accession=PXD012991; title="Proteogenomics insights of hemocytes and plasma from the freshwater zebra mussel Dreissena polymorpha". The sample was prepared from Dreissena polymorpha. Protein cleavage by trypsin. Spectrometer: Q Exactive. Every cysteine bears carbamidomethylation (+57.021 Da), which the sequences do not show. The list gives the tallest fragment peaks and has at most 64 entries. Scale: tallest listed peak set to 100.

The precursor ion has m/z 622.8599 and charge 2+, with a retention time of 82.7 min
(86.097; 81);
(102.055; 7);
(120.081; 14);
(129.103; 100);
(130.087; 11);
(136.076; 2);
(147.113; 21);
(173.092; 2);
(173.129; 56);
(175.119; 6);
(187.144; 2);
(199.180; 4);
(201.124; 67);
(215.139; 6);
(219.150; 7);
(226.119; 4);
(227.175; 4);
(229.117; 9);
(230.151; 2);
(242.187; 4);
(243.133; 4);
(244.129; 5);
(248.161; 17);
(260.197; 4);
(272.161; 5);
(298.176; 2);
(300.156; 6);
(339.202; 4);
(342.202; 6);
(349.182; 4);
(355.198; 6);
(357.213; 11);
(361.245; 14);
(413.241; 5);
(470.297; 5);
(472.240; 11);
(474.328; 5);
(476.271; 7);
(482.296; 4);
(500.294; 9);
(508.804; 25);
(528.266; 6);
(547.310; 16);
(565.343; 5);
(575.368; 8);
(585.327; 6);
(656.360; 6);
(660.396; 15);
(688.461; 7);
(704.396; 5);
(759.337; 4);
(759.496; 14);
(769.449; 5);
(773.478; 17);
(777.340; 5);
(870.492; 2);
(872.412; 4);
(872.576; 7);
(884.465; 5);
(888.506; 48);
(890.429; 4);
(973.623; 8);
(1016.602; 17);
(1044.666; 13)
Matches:
1. DIKDLIADLTK 99%
PTMs: none; Formula: C55H97N13O19; Monoisotopic mass: 1243.7024 Da; Precursor mass error: +2.3 ppm; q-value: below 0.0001; Protein match: Uncharacterized protein (DPMN_121039, A0A9D4JP42); Protein positions: 52-62; Observed mass: 1243.705 Da; Order not shown by the fragments: none
Annotation: 86.10 imm. L/I, 129.10 y1-H2O+, 130.09 y1-NH3+, 147.11 y1+, 187.14 internal-LT-CO, 199.18 internal-LI-CO, 201.12 a2+, 215.14 internal-LT, 227.18 internal-LI, 229.12 b2+, 230.15 y2-H2O+, 242.19 internal-IK, 244.13 internal-KD, 248.16 y2+, 300.16 internal-IAD, 339.20 b3-H2O+, 342.20 internal-DLI, 357.21 b3+, 361.25 y3+, 413.24 internal-DLIA, 470.30 internal-IKDL, 472.24 b4+, 476.27 y4+, 500.29 y9-NH3++, 508.80 y9++, 547.31 y5+, 565.34 y10++, 585.33 b5+, 660.40 y6+, 769.45 b7+, 773.48 y7+, 870.49 y8-H2O+, 884.47 b8+, 888.51 y8+, 1016.60 y9+
Likely interfering peptide: SIATLAITTLLK (2+), giving 260.20 y2+, 272.16 b3+, 474.33 y4+, 688.46 y6+, 759.50 y7+, 1044.67 y10+